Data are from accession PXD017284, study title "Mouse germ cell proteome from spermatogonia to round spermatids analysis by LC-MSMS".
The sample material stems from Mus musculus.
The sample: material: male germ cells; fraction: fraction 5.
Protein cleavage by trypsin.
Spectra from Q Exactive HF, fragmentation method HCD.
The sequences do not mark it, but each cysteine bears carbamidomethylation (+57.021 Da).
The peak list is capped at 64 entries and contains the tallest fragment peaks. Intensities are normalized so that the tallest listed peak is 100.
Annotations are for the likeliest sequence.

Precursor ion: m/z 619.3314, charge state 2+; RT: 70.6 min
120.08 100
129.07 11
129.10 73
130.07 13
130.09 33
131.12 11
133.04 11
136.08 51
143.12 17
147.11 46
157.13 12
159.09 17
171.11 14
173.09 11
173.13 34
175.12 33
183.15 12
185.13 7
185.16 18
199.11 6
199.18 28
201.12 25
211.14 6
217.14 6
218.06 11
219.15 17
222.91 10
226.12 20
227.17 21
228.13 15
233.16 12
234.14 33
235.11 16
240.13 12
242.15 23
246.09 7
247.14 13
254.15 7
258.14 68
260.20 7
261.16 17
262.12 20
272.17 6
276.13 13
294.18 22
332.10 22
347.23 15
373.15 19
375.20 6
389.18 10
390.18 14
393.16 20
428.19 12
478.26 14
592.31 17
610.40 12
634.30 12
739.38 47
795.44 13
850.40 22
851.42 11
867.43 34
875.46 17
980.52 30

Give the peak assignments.
147.11 [y_1 +K]; 234.14 [y_2 +S]; 347.23 [y_3 +I]; 478.26 [y_4 +M]; 592.31 [y_5 +N]; 739.38 [y_6 +F]; 867.43 [y_7 +Q]; 980.52 [y_8 +L]; 258.14 [b_3 +SGI]; 129.10 [y_1-18]; 130.09 [y_1-17]; 850.40 [y_7-17]; 240.13 [b_3-18]; 390.18 [QFN internal]; 393.16 [FNM internal]; 120.08 [imm(F)]

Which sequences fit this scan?
SGILQFNMISK - very strong, 99%

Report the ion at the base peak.
The ion at m/z 120.08 is imm(F), corresponding to the immonium ion of phenylalanine.

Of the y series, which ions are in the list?
y1, y2, y3, y4, y5, y6, y7 and y8.